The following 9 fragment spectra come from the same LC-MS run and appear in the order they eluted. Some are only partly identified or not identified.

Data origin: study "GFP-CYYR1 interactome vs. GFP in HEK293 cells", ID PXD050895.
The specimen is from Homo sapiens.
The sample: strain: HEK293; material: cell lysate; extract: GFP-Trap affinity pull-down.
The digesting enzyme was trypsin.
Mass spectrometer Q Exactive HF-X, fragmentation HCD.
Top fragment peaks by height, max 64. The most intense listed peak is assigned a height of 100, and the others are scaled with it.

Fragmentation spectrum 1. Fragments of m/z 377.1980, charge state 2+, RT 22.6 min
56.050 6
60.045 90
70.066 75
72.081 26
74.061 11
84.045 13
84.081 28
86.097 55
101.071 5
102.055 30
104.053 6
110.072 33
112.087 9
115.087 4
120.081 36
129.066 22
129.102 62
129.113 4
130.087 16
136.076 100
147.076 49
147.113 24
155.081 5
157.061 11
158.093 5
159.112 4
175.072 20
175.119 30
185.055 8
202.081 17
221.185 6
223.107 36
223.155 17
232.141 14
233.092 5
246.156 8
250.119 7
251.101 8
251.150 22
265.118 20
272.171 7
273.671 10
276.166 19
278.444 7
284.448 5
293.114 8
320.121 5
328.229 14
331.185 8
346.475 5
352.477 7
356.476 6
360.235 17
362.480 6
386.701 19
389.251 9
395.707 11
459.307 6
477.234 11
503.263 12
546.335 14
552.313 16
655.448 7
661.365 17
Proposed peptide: no peptide assigned

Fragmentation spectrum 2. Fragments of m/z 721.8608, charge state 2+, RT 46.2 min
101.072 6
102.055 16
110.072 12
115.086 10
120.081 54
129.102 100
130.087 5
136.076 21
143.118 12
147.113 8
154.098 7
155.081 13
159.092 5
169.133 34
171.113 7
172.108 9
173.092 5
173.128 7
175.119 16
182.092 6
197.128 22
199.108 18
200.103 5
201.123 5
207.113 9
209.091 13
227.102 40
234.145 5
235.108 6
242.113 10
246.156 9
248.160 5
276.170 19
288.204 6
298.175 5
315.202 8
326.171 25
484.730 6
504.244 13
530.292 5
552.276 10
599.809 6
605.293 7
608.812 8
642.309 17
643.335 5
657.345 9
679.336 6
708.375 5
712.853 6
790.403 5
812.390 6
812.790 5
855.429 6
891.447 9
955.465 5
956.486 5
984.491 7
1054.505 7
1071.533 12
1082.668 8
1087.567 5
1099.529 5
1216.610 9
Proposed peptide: LSPESQLTEAPDR [0.20] or HPFSFPLENQAR [0.10]
More than one peptide fits the precursor and some of the fragments.
Peak assignments, taking the likeliest candidate:
imm(Q) 101.072
imm(E) 102.055
a2 173.128
y1 175.119
b2 201.123
b3 298.175
b6 642.309
precursor-18^2 712.853

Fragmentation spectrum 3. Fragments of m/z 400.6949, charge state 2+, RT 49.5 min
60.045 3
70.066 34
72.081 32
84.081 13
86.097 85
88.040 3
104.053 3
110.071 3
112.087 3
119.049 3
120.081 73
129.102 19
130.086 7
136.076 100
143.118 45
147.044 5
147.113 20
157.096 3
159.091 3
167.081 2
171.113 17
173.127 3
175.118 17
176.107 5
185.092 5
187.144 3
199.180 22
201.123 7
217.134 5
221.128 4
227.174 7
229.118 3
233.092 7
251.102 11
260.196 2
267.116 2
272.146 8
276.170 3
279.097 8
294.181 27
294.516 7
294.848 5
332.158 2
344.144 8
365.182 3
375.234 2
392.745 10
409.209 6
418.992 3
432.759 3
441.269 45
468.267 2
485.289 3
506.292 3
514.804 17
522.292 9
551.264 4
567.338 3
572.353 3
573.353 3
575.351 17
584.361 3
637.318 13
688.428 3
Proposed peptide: not identified

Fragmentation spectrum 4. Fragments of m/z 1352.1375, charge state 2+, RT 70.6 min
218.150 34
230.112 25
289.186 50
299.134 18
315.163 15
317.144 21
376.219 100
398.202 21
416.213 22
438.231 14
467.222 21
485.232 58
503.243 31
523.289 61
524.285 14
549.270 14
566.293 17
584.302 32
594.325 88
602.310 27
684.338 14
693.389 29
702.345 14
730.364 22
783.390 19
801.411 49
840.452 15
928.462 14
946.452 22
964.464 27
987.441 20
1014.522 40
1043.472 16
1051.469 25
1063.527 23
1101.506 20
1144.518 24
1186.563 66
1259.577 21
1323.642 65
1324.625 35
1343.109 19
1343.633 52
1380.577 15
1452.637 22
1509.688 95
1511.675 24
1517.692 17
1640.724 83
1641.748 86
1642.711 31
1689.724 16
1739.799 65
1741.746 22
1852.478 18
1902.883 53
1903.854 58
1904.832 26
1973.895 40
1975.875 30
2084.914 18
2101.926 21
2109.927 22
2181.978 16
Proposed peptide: not identified

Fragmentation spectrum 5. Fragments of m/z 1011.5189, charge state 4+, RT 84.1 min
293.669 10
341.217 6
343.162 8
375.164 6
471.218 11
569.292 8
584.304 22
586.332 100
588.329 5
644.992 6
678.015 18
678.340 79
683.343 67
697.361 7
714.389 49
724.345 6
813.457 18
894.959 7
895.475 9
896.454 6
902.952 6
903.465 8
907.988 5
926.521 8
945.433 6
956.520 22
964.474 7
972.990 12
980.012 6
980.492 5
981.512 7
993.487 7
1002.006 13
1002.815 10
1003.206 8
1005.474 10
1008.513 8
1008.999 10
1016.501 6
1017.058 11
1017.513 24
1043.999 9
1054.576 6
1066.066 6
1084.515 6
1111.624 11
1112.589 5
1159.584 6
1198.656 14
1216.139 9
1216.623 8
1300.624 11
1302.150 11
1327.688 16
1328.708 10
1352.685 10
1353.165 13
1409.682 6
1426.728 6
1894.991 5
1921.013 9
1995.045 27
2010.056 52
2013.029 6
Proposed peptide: no reliable match

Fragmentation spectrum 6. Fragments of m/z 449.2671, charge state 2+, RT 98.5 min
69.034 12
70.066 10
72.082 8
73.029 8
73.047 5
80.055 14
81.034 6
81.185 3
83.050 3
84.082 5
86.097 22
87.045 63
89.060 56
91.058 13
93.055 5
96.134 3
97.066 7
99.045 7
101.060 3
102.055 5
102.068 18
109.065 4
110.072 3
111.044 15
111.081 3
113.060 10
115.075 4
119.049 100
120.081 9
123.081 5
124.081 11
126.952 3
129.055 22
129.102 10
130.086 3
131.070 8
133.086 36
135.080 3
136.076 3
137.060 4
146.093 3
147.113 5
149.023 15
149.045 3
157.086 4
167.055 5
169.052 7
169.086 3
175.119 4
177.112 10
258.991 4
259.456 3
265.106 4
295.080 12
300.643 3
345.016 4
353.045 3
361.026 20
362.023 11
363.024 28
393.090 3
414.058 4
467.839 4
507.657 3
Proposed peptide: no confident match

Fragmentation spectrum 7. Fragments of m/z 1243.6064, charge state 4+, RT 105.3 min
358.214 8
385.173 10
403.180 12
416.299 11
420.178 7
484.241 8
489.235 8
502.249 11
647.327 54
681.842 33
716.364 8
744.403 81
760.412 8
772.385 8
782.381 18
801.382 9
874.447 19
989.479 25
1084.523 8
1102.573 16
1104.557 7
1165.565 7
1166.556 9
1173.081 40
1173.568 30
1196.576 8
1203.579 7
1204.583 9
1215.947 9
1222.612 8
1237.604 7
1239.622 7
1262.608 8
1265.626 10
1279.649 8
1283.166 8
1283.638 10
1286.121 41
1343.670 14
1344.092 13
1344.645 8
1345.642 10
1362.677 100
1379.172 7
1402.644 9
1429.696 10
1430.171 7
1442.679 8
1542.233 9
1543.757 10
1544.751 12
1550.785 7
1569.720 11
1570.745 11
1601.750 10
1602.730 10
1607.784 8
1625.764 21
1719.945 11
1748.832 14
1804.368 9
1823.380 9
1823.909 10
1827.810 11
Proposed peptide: unassigned

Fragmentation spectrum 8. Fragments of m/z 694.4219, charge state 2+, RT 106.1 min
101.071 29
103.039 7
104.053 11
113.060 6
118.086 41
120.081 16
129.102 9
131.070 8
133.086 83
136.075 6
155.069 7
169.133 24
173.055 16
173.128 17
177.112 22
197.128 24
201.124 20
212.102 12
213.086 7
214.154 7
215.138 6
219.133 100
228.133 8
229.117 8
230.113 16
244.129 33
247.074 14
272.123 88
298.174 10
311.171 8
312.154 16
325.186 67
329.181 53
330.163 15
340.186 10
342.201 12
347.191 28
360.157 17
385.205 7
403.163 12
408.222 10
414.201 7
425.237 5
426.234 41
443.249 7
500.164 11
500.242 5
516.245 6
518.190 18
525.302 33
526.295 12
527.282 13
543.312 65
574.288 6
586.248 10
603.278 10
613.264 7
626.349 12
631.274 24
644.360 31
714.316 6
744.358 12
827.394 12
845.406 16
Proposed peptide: no confident match
Several fragments fit a peptide of similar m/z: DGVMDLLTPVQTV, 2+, precursor 694.36. Ions: y1 118.086, b2 173.055, y2 219.133, b3 272.123, y3 347.191, b4 403.163, b5 518.190, y5 543.312, b6 631.274, y6 644.360, b7 744.358, b8 845.406

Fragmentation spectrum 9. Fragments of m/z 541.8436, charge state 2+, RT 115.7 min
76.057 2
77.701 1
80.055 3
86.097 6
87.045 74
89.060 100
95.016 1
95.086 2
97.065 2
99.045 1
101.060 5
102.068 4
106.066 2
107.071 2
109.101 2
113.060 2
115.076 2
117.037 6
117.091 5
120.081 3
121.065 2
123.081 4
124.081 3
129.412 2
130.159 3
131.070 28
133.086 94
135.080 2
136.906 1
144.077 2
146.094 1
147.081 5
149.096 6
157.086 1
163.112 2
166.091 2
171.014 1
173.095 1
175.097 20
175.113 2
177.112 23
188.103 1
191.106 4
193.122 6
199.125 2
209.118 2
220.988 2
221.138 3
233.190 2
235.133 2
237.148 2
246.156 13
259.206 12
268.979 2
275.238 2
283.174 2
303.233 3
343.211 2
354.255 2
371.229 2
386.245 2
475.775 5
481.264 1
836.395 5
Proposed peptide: no reliable match